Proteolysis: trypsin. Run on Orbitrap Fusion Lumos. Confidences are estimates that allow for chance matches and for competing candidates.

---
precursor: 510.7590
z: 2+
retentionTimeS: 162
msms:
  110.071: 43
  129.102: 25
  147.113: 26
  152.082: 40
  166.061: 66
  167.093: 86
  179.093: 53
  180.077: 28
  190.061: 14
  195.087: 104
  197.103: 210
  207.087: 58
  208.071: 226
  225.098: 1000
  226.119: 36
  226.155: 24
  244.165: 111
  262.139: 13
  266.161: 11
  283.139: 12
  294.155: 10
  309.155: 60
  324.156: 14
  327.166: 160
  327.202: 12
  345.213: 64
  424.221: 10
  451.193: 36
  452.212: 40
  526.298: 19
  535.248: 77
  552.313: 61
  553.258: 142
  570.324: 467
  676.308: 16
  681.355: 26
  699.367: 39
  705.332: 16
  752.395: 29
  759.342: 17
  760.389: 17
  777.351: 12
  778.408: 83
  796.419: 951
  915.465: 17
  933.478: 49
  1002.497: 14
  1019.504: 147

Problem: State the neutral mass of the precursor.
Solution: 1019.503 Da, obtained as 2 × (m/z − 1.00728).

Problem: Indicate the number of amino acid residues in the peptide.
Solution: 9 residues.

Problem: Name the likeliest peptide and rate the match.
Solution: SHPEPQTPK, 99%

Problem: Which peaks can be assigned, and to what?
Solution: imm. H = 110.071, y1-H2O = 129.102, y1 = 147.113, a2 = 197.103, b2-H2O = 207.087, b2 = 225.098, int. PQ = 226.119, y2-H2O = 226.155, y2 = 244.165, a3 = 294.155, int. PQT-H2O = 309.155, int. PEP = 324.156, int. PQT = 327.166, y3-H2O = 327.202, y3 = 345.213, int. PQTP = 424.221, b4 = 451.193, int. PEPQ = 452.212, y5-H2O = 552.313, int. PEPQT = 553.258, y5 = 570.324, b6 = 676.308, y6-H2O = 681.355, y6 = 699.367, b7-H2O = 759.342, b7 = 777.351, y7-H2O = 778.408, y7 = 796.419, y8-H2O = 915.465, y8 = 933.478

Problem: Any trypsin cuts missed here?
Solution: It has none.

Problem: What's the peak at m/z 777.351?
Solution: The peak at m/z 777.351 comes from b7, that is, the first 7 residues (SHPEPQT), charge 1+.

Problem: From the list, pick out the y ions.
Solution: y1, y2, y3, y5, y6, y7 and y8.

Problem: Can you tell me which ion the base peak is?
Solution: The identity of the m/z 225.098 peak is b2: the first 2 residues (SH), charge 1+.